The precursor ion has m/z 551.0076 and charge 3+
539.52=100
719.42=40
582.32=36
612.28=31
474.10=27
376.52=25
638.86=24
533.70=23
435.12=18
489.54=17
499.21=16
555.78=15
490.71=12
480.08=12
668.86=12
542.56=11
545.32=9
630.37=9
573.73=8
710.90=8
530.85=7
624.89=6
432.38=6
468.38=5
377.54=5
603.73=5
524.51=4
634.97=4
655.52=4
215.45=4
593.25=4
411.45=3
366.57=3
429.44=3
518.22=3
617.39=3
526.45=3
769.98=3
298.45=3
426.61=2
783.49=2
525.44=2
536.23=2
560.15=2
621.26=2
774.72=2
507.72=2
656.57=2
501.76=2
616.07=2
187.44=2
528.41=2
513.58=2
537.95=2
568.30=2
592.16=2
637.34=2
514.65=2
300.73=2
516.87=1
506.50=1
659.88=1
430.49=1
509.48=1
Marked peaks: 376.52 y1, 377.54 y1 iso1, 411.45 b4-H2O, 429.44 b4, 435.12 y5 2+, 480.08 y10 3+, 489.54 y2, 499.21 y6 2+, 524.51 b5-H2O, 542.56 b5, 545.32 precursor-H2O 3+, 555.78 y7 2+, 582.32 b10 2+, 612.28 y8 2+, 638.86 b11 2+, 655.52 b6, 656.57 b6 iso1, 668.86 y9 2+, 719.42 y10 2+
Candidates, best first:
1) LTTLLLQHNQIK(tmt) - 0.99
Precursor mass error: -1.3 ppm | Share of listed intensity explained: 50% | Backbone bonds with an ion: 8 of 11 | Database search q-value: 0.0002 | Protein match: Leucine-rich repeat-containing protein 17 (Lrrc17, Q9CXD9) | Taxon: Mus musculus | Neutral mass: 1650.001 Da | Residues the ladder does not order: L1-T2, H8-Q10

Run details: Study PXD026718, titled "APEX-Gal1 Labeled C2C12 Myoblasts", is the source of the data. Source species: Mus musculus. Experimental condition: strain: C2C12; material: myoblast cells; treatment: APEX-galectin-1 proximity labeling; extract: streptavidin enrichment of biotinylated proteins. Enzyme used for proteolysis: trypsin. Data were collected with CID fragmentation on Orbitrap Fusion. Low-resolution MS/MS; allow 0.5 m/z on fragment masses.